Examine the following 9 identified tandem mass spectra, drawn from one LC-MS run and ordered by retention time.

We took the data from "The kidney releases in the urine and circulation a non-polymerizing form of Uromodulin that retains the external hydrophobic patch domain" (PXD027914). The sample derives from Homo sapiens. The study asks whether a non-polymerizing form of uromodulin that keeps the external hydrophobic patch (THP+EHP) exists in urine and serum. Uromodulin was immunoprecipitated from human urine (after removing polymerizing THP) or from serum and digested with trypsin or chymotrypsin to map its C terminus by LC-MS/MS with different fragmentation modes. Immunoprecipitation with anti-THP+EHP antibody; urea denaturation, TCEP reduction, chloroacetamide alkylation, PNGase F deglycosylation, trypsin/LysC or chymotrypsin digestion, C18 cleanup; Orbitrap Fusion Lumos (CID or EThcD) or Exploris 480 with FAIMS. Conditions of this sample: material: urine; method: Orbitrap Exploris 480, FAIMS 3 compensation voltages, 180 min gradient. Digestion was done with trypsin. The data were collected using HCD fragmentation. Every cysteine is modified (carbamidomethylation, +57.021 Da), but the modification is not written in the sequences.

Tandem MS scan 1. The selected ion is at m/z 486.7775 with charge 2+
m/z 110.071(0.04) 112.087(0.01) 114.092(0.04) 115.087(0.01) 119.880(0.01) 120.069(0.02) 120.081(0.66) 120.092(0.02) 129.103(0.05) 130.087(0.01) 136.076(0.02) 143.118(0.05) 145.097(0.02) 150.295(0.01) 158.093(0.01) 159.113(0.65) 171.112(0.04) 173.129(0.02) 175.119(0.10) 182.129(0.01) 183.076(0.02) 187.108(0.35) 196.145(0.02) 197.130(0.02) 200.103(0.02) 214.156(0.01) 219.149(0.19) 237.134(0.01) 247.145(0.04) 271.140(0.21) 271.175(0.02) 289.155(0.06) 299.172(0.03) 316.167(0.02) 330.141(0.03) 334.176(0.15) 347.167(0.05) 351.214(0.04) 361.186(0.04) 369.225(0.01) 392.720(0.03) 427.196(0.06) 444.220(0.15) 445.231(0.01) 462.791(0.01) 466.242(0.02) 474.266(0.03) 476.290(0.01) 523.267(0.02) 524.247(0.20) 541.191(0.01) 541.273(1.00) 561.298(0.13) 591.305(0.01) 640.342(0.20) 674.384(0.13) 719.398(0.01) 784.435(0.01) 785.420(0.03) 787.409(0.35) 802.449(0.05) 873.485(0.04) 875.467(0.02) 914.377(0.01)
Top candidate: VAQLSIADR
Est. probability: 0.90
Molecular formula: C41H73N13O14
Intensity explained: 13%
Bond coverage: 7 of 8
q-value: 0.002
Cleavage: one end was not made by the enzyme
Labelled peaks: y1 at 175.119, y3 at 361.186, y4 at 474.266, y5 at 561.298, y6 at 674.384, y7 at 802.449, y8 at 873.485, b2 at 171.112, b3 at 299.172, y1-NH3 at 158.093, y7-H2O at 784.435, y7-NH3 at 785.420, y7-H2O(2+) at 392.720, a2 at 143.118, a3 at 271.175, R-NH3 immonium at 112.087

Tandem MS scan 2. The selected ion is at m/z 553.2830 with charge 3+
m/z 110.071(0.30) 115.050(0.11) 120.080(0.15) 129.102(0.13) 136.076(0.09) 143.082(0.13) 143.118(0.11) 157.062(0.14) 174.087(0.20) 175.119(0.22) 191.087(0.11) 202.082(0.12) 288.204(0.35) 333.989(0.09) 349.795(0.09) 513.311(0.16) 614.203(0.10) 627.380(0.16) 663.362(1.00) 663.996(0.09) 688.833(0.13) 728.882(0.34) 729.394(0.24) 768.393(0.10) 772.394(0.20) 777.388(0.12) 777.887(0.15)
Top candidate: NSMGQDLERPLELR
Est. probability: 0.99
Molecular formula: C68H116N22O24S
Intensity explained: 53%
Bond coverage: 7 of 13
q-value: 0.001
Cleavage: one end was not made by the enzyme
Labelled peaks: y1 at 175.119, y2 at 288.204, y5 at 627.380, y8(2+) at 513.311, y11(2+) at 663.362, y12(2+) at 728.882, y13(2+) at 772.394, b2 at 202.082, a2 at 174.087

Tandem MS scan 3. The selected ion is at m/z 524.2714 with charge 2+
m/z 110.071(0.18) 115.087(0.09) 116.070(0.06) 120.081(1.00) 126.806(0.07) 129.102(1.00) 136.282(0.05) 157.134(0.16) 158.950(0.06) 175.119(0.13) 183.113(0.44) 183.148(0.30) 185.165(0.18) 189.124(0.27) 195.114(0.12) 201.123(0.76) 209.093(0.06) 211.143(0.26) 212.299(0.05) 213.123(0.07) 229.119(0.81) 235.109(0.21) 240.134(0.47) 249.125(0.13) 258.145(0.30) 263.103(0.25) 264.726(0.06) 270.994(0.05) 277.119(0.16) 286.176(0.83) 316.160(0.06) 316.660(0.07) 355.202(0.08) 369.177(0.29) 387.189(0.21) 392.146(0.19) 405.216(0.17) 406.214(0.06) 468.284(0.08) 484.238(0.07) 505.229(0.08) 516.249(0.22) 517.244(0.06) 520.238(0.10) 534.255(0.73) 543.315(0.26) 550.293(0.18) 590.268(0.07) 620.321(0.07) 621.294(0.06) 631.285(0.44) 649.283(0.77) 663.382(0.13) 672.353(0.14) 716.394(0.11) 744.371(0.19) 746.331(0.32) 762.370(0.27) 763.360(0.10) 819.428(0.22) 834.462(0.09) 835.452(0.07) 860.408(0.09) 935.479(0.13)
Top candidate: IDFEKEPLG
Est. probability: 0.98
Molecular formula: C48H74N10O16
Intensity explained: 44%
Bond coverage: 5 of 8
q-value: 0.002
Cleavage: one end was not made by the enzyme
Labelled peaks: y2 at 189.124, y3 at 286.176, y5 at 543.315, y6 at 672.353, y7 at 819.428, b2 at 229.119, b4 at 505.229, b6 at 762.370, a2 at 201.123, int. EKE-H2O at 369.177, int. EKE at 387.189, int. DFE at 392.146, int. FEK at 405.216, int. KEPL at 468.284, int. EKEP at 484.238, int. DFEK at 520.238, int. FEKE at 534.255, F immonium at 120.081

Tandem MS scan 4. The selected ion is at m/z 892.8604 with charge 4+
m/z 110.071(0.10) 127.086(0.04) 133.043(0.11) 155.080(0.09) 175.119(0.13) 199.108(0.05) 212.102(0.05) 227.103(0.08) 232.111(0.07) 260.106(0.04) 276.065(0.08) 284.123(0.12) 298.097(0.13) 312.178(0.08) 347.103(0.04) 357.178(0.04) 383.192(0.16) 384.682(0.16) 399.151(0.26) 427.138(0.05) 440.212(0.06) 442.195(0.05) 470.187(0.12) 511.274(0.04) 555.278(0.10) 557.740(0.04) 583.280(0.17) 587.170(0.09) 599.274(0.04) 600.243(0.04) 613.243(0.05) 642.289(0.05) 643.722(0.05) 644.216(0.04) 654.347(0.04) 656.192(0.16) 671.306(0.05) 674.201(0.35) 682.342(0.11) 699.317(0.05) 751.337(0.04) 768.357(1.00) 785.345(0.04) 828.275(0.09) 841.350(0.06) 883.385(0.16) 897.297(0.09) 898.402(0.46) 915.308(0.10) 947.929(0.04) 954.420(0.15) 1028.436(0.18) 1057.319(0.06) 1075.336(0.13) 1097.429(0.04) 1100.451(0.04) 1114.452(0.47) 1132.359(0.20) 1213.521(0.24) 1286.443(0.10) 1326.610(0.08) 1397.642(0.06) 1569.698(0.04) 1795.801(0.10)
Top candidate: HCECSPGSCGPGLDCVPEGDALVCADPCQAHR
Est. probability: 0.99
Molecular formula: C140H218N46O52S6
Intensity explained: 89%
Bond coverage: 23 of 31
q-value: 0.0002
Cleavage: one end was not made by the enzyme
Labelled peaks: y1 at 175.119, y2 at 312.178, y4 at 511.274, y5 at 671.306, y6 at 768.357, y6(2+) at 384.682, y7 at 883.385, y7(2+) at 442.195, y8 at 954.420, y9 at 1114.452, y10 at 1213.521, y11 at 1326.610, y12 at 1397.642, y12(2+) at 699.317, y14 at 1569.698, y14(2+) at 785.345, y16 at 1795.801, y16(2+) at 898.402, y16(3+) at 599.274, y17(2+) at 947.929, b2 at 298.097, b3 at 427.138, b4 at 587.170, b5 at 674.201, b7 at 828.275, b8 at 915.308, b9 at 1075.336, b10 at 1132.359, b12 at 1286.443, b12(2+) at 643.722, y6-NH3 at 751.337, y9-NH3 at 1097.429, y15-NH3(2+) at 841.350, b5-H2O at 656.192, b8-H2O at 897.297, b9-H2O at 1057.319, int. PG-CO at 127.086, int. PG at 155.080, int. PE-CO at 199.108, int. GPG at 212.102, int. PE at 227.103, int. CV-CO at 232.111, int. CV at 260.106, int. DC at 276.065, int. PEG at 284.123, int. CAD at 347.103, int. GDAL at 357.178, int. PGLD at 383.192, int. PEGD at 399.151, int. PEGDA at 470.187, int. PGLDCV at 642.289, H immonium at 110.071, C(cam) immonium at 133.043

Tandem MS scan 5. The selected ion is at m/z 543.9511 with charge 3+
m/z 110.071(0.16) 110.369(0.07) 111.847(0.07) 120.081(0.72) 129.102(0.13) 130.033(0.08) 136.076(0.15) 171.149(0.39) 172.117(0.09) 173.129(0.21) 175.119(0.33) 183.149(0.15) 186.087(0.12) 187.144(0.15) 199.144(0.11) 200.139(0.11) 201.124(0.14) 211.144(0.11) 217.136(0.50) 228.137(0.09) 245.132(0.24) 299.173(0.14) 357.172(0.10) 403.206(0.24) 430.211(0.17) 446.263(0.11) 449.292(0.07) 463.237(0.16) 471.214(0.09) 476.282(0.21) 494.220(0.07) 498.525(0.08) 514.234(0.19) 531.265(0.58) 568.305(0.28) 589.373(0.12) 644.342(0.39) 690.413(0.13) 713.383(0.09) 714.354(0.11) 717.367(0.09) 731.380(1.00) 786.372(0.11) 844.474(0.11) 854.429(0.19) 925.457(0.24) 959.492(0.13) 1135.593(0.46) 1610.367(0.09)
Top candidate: MLANLQN(+0.98)ISLQNNR
Est. probability: 0.90
Molecular formula: C67H116N22O23S
Intensity explained: 48%
Bond coverage: 9 of 13
Labelled peaks: y1 at 175.119, y3 at 403.206, y4 at 531.265, y5 at 644.342, y6 at 731.380, y7 at 844.474, y8 at 959.492, b2 at 245.132, b4 at 430.211, b7 at 786.372, y4-NH3 at 514.234, y6-NH3 at 714.354, a2 at 217.136, int. IS-CO at 173.129, int. AN at 186.087, int. IS at 201.124, int. LAN at 299.173

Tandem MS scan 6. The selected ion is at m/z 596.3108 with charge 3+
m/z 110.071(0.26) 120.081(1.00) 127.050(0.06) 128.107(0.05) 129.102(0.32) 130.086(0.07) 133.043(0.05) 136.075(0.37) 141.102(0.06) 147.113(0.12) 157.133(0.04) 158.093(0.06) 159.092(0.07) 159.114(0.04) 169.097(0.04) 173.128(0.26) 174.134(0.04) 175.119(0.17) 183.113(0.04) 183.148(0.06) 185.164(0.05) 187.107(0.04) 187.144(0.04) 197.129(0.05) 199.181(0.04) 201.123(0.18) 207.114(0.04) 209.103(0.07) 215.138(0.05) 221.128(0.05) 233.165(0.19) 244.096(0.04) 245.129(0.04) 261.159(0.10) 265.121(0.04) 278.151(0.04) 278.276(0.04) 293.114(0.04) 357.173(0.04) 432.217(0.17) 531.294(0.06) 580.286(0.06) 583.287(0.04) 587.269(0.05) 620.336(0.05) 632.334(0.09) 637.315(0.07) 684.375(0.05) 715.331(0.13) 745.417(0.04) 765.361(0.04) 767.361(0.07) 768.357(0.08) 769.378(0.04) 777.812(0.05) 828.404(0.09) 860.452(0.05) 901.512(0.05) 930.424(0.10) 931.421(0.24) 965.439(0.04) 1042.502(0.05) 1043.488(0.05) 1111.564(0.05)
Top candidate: DDLKDQIVDLTVGNNK
Est. probability: 0.99
Molecular formula: C75H127N21O29
Intensity explained: 22%
Bond coverage: 10 of 15
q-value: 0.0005
Cleavage: one end was not made by the enzyme
Labelled peaks: y1 at 147.113, y2 at 261.159, y4 at 432.217, y5 at 531.294, y6 at 632.334, y7 at 745.417, y8 at 860.452, b5 at 587.269, b6 at 715.331, b7 at 828.404, b9 at 1042.502, y1-H2O at 129.102, y1-NH3 at 130.086

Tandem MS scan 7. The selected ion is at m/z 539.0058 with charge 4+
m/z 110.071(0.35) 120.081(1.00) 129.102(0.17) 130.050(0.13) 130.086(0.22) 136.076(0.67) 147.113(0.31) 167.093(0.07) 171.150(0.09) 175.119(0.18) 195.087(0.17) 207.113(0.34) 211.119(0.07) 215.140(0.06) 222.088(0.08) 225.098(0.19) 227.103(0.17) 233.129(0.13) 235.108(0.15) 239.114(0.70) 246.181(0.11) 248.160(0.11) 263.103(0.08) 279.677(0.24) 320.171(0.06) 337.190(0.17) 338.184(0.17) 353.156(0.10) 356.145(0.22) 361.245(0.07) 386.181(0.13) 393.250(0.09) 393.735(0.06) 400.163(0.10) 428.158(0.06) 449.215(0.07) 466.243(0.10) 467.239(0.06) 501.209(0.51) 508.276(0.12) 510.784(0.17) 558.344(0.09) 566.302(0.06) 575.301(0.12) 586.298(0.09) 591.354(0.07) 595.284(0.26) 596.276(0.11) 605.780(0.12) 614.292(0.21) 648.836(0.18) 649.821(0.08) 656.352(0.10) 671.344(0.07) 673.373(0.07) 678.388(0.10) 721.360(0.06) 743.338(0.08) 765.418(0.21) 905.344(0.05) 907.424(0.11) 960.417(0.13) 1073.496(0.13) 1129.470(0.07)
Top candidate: THFDLELSHLCEYDFVK
Est. probability: 0.99
Molecular formula: C98H141N23O30S
Intensity explained: 57%
Bond coverage: 13 of 16
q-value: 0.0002
Cleavage: one end was not made by the enzyme
Labelled peaks: y1 at 147.113, y2 at 246.181, y3 at 393.250, y4 at 508.276, y5 at 671.344, y7 at 960.417, y8 at 1073.496, y9(2+) at 605.780, b2 at 239.114, b3 at 386.181, b4 at 501.209, b5 at 614.292, b6 at 743.338, y1-H2O at 129.102, y1-NH3 at 130.086, a2 at 211.119, a5 at 586.298, int. SH at 225.098, int. FD-CO at 235.108, int. FD at 263.103, int. LSH-H2O at 320.171, int. LSH at 338.184, int. HFD at 400.163, H immonium at 110.071, F immonium at 120.081, Y immonium at 136.076

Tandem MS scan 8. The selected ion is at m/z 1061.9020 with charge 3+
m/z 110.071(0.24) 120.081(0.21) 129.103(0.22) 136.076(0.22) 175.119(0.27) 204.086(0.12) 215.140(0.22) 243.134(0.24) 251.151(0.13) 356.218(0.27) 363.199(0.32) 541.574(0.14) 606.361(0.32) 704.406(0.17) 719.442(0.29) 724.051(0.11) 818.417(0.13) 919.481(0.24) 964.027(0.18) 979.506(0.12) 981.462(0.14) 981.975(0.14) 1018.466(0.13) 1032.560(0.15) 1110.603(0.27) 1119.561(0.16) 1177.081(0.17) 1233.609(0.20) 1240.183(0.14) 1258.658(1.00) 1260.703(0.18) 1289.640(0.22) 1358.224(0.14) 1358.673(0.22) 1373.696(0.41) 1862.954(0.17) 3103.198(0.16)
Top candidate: ELLLHLIDYLVTSDGKDPEITNLIN(+0.98)STR
Est. probability: 0.85
Also possible: ELLLHLIDYLVTSDGKDPEITN(+0.98)LINSTR (0.05)
Molecular formula: C141H231N35O48
Intensity explained: 58%
Bond coverage: 12 of 27
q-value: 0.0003
Labelled peaks, taking the likeliest candidate: y1 at 175.119, y3 at 363.199, y6 at 704.406, y8 at 919.481, y9 at 1032.560, y11 at 1258.658, y12 at 1373.696, b2 at 243.134, b3 at 356.218, b5 at 606.361, b6 at 719.442, b9 at 1110.603, a2 at 215.140, int. LH at 251.151, H immonium at 110.071, Y immonium at 136.076

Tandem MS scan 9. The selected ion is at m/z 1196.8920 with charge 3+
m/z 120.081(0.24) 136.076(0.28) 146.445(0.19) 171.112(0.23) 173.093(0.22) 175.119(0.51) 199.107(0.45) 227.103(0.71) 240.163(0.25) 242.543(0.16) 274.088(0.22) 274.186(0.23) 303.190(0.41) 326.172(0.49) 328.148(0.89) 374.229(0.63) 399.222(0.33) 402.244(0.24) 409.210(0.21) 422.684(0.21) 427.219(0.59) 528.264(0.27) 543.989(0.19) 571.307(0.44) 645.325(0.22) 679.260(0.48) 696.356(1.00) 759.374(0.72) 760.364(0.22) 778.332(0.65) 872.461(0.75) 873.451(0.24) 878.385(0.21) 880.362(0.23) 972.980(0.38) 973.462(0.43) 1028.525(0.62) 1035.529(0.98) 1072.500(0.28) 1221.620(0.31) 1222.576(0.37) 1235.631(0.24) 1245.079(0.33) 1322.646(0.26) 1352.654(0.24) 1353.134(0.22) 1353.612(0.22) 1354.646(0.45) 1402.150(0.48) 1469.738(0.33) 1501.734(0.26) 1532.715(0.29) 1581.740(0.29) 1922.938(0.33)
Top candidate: TPEVTCVVVDVSQDDPEVQFTWYINNEQVR, carrying a sodium ion in place of a proton (+21.982 Da) at an undetermined site
Est. probability: 0.90
Labelled peaks: y1 at 175.119, y2 at 274.186, y3 at 402.244, y5 at 645.325, y6 at 759.374, y7 at 872.461, y8 at 1035.529, y9 at 1221.620, y10 at 1322.646, y11 at 1469.738, y15(2+) at 972.980, y20(2+) at 1245.079, y26(2+) at 1581.740, b2 at 199.107, b3 at 328.148, b4 at 427.219, b5 at 528.264, b4-H2O at 409.210, a2 at 171.112, a4 at 399.222, int. PE at 227.103, int. PEV at 326.172, F immonium at 120.081, Y immonium at 136.076